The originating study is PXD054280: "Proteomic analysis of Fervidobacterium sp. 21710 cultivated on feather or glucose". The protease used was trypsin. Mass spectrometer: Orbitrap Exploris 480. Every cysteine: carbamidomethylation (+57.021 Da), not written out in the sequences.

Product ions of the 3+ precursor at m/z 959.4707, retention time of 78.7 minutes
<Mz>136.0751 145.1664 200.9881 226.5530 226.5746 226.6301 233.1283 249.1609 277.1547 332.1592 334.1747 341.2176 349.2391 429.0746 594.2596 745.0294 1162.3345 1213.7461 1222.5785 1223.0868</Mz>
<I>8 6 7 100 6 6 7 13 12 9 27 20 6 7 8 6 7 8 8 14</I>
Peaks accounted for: {"y3": 341.2176, "y21++": 1222.5785, "b2": 277.1547, "b3": 334.1747, "a2": 249.1609, "internal-PYA": 332.1592, "internal-PYAFD": 594.2596, "immonium Y": 136.0751, "y21++ M+1": 1223.0868}
Peptide: IYGVPYAFDGPALM(ox)YNKDYVQNPPK [about even]
Measured neutral mass: 2875.390 Da